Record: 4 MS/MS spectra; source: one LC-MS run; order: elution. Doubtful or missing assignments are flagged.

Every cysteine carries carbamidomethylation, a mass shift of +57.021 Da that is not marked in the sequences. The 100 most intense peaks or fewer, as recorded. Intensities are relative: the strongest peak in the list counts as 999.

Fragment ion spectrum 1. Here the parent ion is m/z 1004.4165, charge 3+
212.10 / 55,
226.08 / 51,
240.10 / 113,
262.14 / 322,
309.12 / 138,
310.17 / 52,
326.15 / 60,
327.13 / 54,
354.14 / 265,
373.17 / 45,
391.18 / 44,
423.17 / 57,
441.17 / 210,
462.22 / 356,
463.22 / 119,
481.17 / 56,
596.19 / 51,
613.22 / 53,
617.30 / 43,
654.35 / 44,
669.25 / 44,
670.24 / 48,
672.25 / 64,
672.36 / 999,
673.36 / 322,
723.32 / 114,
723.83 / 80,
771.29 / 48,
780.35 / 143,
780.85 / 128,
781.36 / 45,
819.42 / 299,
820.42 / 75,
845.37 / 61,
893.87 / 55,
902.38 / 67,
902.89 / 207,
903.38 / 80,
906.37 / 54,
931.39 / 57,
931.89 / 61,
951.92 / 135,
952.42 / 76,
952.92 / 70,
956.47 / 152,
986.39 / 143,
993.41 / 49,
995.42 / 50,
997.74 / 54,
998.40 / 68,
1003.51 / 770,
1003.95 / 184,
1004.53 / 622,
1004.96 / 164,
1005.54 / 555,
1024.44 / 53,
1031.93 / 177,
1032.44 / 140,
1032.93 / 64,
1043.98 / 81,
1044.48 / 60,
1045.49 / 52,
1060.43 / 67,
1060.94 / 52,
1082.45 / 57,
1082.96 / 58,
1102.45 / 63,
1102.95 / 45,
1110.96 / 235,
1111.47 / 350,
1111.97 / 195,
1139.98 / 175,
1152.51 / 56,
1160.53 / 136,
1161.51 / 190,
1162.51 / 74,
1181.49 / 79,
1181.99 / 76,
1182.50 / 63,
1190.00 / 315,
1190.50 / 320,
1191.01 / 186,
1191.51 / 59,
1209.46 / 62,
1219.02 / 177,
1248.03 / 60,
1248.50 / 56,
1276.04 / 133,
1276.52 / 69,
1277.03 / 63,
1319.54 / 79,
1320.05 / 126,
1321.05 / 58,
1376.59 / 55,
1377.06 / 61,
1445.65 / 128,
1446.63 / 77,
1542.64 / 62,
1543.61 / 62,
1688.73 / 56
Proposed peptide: none found

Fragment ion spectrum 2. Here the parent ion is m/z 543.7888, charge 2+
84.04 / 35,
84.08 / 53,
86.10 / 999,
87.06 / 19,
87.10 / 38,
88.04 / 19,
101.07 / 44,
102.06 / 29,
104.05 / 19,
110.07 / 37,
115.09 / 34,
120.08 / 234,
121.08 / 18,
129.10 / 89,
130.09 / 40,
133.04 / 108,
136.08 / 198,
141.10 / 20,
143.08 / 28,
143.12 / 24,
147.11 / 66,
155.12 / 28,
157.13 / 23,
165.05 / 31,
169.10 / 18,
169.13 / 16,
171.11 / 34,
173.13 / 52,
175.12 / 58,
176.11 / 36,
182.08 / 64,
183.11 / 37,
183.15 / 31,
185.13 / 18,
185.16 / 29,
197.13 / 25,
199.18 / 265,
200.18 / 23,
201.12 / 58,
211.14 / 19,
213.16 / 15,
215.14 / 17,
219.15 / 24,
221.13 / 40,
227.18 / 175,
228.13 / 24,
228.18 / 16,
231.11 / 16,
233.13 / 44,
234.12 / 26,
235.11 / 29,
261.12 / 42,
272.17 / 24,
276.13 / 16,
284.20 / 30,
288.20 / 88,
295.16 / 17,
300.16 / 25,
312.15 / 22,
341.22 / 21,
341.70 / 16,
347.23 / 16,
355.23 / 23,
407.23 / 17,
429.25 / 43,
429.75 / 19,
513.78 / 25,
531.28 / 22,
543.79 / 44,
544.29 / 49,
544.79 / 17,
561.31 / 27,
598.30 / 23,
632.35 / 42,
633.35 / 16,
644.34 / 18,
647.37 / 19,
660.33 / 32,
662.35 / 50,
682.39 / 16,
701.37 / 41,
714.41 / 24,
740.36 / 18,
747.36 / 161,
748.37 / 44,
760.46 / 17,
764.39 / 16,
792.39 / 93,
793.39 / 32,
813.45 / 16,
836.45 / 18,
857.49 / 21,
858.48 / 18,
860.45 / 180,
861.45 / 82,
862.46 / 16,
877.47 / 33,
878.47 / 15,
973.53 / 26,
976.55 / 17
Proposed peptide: no reliable match

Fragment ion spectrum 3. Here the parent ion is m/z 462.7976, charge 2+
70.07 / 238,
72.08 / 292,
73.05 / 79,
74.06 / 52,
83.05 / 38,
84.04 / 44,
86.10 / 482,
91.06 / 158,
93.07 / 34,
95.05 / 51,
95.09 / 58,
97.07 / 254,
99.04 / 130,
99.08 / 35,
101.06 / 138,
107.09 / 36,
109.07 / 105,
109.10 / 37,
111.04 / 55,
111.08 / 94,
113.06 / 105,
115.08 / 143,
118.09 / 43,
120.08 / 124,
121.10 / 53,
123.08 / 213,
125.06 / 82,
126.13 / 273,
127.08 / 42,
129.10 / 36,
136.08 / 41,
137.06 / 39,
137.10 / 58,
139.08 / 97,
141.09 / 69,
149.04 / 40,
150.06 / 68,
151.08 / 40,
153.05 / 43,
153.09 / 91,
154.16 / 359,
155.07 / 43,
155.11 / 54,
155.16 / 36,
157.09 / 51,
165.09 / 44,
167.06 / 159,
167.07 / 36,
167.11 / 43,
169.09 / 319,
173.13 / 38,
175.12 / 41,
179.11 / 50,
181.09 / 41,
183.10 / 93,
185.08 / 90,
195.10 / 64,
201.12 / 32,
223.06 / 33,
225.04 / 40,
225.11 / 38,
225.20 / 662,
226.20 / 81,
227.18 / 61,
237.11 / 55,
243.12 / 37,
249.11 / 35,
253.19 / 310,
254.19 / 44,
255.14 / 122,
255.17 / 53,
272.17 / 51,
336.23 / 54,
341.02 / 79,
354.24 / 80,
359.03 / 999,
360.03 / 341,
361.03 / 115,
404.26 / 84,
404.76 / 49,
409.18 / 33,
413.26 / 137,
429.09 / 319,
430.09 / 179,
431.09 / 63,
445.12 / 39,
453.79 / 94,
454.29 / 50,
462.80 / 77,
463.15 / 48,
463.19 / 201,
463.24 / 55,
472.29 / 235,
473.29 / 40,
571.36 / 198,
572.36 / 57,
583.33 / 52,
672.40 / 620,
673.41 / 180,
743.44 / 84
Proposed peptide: no reliable match

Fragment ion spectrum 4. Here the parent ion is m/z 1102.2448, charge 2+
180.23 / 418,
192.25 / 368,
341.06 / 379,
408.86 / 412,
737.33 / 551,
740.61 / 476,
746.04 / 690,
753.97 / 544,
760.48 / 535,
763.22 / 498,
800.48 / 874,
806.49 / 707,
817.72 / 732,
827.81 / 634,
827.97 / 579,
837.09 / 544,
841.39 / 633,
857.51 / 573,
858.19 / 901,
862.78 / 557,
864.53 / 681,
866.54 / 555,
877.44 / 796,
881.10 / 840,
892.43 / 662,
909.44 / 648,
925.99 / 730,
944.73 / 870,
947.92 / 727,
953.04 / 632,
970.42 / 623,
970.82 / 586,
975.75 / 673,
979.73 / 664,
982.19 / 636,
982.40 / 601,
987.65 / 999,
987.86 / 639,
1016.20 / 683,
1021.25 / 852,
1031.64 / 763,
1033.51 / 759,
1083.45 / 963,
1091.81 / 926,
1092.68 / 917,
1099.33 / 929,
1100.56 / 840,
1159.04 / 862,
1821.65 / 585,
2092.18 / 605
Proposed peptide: unassigned

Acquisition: Species of origin: Giardia lamblia ATCC 50803. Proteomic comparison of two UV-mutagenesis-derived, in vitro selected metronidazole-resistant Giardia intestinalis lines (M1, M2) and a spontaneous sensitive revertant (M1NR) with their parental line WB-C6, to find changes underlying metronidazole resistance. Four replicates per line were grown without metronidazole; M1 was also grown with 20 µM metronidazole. The proteins had been digested by trypsin. MS2 spectra: HCD, acquired on Q Exactive Plus.